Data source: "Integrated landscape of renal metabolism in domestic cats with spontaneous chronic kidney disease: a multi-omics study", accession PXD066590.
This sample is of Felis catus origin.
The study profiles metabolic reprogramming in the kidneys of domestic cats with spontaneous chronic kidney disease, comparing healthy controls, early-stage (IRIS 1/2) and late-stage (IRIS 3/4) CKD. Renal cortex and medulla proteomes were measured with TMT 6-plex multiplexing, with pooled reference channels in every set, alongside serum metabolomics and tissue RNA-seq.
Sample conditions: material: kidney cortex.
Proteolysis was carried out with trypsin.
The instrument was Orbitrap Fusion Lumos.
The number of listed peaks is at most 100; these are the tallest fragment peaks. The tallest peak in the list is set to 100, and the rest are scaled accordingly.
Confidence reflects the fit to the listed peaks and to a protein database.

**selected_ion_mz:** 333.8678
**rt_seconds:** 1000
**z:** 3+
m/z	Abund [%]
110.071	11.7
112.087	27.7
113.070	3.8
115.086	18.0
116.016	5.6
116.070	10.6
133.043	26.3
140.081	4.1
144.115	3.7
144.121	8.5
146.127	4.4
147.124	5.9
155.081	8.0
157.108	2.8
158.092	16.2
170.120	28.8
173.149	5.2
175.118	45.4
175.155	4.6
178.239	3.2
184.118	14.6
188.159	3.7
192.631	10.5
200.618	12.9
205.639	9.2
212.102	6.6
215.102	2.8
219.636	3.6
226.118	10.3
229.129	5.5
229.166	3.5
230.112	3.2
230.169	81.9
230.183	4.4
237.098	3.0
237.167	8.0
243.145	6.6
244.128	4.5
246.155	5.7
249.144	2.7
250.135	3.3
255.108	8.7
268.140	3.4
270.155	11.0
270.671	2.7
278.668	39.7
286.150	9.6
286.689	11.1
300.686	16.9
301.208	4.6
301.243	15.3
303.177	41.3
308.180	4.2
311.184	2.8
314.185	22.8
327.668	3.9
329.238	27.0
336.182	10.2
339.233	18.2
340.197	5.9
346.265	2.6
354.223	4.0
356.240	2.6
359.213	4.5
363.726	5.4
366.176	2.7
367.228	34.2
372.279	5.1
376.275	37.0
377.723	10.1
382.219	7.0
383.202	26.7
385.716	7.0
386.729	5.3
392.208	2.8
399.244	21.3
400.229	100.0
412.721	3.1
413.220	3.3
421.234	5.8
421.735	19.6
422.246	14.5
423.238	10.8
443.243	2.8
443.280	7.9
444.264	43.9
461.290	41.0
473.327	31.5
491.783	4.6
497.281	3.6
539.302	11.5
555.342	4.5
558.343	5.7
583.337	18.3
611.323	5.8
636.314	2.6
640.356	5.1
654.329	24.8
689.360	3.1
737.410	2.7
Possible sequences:
* [TMT6plex]-VDRPGAR - very high
Mods: a TMT 6/10/11-plex tag on the N-terminus
Formula: C39[13C]4H75N14[15N]O12
Calculated mass: 998.5824 Da
Protein match: Alpha-methylacyl-CoA racemase (SLC45A2, A0ABI7Y157)
Taxon: Felis catus
Measured neutral mass: 998.582 Da
Labelled peaks: 175.118 (y1 +R); 246.155 (y2 +A); 303.177 (y3 +G); 400.229 (y4 +P); 200.618 (y4²⁺); 278.668 (y5²⁺ +R); 336.182 (y6²⁺ +D); 329.238 (b1 +[TMT6plex]-V); 444.264 (b2 +D); 300.686 (b3²⁺ +R); 377.723 (b5²⁺ +PG); 157.108 (y1-H2O); 158.092 (y1-NH3); 229.129 (y2-NH3); 286.150 (y3-NH3); 382.219 (y4-H2O); 383.202 (y4-NH3); 539.302 (y5-NH3); 270.155 (y5-NH3²⁺); 654.329 (y6-NH3); 327.668 (y6-NH3²⁺); 583.337 (b3-NH3); 737.410 (b5-NH3); 301.243 (a1); 226.118 (int. PGA); 311.184 (int. RPG); 112.087 (R-NH3 immonium); 230.169 (intact tag)